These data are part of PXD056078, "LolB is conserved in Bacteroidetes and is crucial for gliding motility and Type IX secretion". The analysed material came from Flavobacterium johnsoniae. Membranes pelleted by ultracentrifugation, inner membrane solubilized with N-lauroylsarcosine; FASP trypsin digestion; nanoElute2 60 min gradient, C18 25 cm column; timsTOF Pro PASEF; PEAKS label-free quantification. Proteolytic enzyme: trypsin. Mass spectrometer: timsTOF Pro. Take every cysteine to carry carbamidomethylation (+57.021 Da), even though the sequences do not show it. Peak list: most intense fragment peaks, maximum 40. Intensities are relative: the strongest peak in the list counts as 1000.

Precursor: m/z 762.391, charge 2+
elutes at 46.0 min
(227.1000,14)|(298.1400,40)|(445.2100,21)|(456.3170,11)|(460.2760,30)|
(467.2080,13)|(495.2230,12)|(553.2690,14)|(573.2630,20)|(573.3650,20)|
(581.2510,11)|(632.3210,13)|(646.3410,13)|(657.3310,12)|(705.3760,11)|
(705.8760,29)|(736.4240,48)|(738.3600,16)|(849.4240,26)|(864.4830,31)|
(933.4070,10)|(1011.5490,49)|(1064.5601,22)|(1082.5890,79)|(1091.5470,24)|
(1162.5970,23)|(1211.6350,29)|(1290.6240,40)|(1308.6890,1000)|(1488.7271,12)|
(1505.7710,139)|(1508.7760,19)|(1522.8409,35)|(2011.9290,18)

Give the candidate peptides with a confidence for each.
NTPEAFQYLLEAK (99%)

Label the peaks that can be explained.
298.1400 PEA internal, 445.2100 PEAF internal, 460.2760 y4, 495.2230 b5-H2O, 573.2630 PEAFQ internal, 573.3650 y5, 646.3410 y11-NH3^2, 705.3760 y12^2, 736.4240 y6, 864.4830 y7, 933.4070 b8-H2O, 1011.5490 y8, 1064.5601 y9-H2O, 1082.5890 y9, 1211.6350 y10, 1308.6890 y11

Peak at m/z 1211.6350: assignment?
Peak at m/z 1211.6350, assigned y10: the last 10 residues (EAFQYLLEAK), charge 1+.

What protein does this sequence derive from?
D-3-phosphoglycerate dehydrogenase (SAMN05444388_10830, A0A1M5R7Q5), residues 270 to 282; number of other genes with the same peptide: 1.

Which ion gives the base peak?
What appears at m/z 1308.6890 is y11, namely the last 11 residues (PEAFQYLLEAK), charge 1+.

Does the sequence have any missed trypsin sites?
There are none.